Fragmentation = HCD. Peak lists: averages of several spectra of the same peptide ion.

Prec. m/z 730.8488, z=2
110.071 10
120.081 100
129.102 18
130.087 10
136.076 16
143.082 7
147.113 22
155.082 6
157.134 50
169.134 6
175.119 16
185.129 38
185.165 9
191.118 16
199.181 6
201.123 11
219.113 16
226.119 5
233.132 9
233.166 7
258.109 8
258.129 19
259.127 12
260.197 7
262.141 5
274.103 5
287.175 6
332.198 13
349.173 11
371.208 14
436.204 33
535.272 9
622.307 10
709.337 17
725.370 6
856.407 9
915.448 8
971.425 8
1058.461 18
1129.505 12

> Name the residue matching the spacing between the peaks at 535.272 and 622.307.
Subtraction gives 87.035, which matches the residue mass of serine (S) (87.032).

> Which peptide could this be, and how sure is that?
ALFASDFSSVSSDK - 99%

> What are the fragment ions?
m/z 120.081: immonium F
m/z 129.102: y1-H2O+
m/z 130.087: y1-NH3+
m/z 147.113: y1+
m/z 157.134: a2+
m/z 185.129: b2+
m/z 191.118: int(FA-CO)
m/z 219.113: int(FA)
m/z 262.141: y2+
m/z 274.103: int(ASD)
m/z 332.198: b3+
m/z 349.173: y3+
m/z 436.204: y4+
m/z 535.272: y5+
m/z 622.307: y6+
m/z 709.337: y7+
m/z 856.407: y8+
m/z 971.425: y9+
m/z 1058.461: y10+
m/z 1129.505: y11+